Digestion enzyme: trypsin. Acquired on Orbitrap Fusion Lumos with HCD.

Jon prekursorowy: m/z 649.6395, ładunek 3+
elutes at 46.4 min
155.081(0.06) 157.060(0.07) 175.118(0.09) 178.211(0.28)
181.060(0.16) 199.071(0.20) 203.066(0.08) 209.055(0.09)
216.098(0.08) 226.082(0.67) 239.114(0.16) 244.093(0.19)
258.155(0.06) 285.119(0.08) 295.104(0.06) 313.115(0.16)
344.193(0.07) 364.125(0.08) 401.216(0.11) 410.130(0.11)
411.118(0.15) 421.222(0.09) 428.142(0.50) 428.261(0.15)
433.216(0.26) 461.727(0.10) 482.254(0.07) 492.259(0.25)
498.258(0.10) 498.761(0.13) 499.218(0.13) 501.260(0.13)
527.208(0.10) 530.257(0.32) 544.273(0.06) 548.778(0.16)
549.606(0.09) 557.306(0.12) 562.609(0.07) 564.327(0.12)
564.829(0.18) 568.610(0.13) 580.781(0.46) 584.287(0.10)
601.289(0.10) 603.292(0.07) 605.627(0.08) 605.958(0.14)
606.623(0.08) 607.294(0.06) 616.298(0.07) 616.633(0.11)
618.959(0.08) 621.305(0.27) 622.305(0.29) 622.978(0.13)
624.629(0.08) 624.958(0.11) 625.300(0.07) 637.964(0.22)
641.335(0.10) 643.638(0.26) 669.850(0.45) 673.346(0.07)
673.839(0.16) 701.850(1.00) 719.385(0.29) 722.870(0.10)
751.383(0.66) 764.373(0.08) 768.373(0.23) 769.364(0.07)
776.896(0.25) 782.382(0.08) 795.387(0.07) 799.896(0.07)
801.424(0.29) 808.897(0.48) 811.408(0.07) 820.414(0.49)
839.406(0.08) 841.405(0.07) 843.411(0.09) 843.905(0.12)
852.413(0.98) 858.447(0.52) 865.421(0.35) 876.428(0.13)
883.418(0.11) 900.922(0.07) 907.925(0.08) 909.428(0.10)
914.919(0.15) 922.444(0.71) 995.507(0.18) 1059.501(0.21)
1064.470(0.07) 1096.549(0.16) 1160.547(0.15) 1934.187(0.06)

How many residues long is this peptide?
Residues: 16.

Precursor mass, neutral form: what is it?
1945.897 Da, calculated as (m/z − 1.00728) × 3.

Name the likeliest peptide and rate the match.
ENSDVK[+114.0429]THGPFEAVM[+15.9949]R
How sure: confident

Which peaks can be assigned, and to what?
155.08 internal GP; 175.12 y1; 203.07 internal SD; 216.10 a2; 226.08 b2-H2O; 239.11 internal TH; 244.09 b2; 258.16 y2-CH4SO; 313.12 b3-H2O; 344.19 internal K[+114.0429]T; 401.22 y7-CH4SO 2+; 421.22 y3; 428.14 b4-H2O; 428.26 y4-CH4SO; 433.22 y7 2+; 461.73 y8 2+; 492.26 y4; 498.26 y9-CH4SO 2+; 498.76 y9-CH4SO 2+ 13C; 527.21 b5-H2O; 530.26 y9 2+; 544.27 internal SDVK[+114.0429]; 548.78 y10-CH4SO 2+; 557.31 y5-CH4SO; 568.61 y14 3+; 580.78 y10 2+; 603.29 y5-H2O; 606.62 y15 3+; 621.31 y5; 643.64 prec-H2O 3+; 669.85 y11-CH4SO 2+; 701.85 y11 2+; 719.39 y12-CH4SO 2+; 751.38 y12 2+; 768.37 y6; 776.90 y13-CH4SO 2+; 799.90 y13-H2O 2+; 801.42 y7-CH4SO; 808.90 y13 2+; 820.41 y14-CH4SO 2+; 843.41 y14-H2O 2+; 843.91 y14-NH3 2+; 852.41 y14 2+; 858.45 y8-CH4SO; 865.42 y7; 900.92 y15-NH3 2+; 909.43 y15 2+; 922.44 y8; 995.51 y9-CH4SO; 1059.50 y9; 1064.47 b9-H2O; 1096.55 y10-CH4SO; 1160.55 y10